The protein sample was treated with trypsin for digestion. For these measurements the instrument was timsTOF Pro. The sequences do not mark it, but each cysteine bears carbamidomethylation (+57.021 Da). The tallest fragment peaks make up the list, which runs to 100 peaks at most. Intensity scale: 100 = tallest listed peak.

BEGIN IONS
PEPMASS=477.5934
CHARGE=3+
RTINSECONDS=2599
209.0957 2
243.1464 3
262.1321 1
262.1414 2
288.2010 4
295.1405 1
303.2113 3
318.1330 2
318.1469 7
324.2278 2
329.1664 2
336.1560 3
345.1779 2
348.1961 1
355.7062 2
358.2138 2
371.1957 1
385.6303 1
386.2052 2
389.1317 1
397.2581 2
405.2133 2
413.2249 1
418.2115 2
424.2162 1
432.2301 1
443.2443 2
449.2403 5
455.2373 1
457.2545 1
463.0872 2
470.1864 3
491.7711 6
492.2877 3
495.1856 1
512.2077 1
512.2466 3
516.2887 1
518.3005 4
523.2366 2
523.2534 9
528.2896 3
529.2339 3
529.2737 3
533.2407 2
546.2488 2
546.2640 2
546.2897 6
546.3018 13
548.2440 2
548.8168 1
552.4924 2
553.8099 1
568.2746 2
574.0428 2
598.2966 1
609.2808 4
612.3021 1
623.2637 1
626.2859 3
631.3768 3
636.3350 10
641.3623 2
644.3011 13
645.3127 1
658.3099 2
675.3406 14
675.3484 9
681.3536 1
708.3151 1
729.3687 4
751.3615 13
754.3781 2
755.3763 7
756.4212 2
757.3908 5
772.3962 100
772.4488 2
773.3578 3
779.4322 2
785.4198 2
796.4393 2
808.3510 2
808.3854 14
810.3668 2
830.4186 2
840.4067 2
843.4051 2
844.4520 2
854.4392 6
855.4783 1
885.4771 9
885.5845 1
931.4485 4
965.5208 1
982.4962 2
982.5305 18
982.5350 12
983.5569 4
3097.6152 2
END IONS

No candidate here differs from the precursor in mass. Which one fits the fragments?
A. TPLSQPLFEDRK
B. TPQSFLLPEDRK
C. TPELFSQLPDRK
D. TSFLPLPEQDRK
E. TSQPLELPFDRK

D, sequence TSFLPLPEQDRK. b and y ions matched to peaks: 1 for A, 1 for B, 3 for C, 12 for D and 1 for E.

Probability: 99%
Marked peaks: y6 (772.40); y8 (982.53); y5 (675.34); y4 (546.30); b8 (885.48); y6-NH3 (755.38); b3-H2O (318.15); y8^2 (491.77); b5 (546.29); b4 (449.24); a5 (518.30); y4-NH3 (529.27); internal PEQDR (626.29); internal PEQD (470.19); b3 (336.16); y2 (303.21); internal EQDR (529.23); b5-H2O (528.29); b7 (756.42); internal LPL (324.23); y5-NH3 (658.31); y5-H2O^2 (329.17); y7^2 (443.24); b6-H2O (641.36); internal FLP (358.21); y6-H2O (754.38); y8-NH3 (965.52)
Probable second peptide in the scan: FGDLGGFDK/2 at m/z 478.23, with y2 (262.14); y5 (523.25); y6 (636.34); y7 (751.36); y8 (808.39)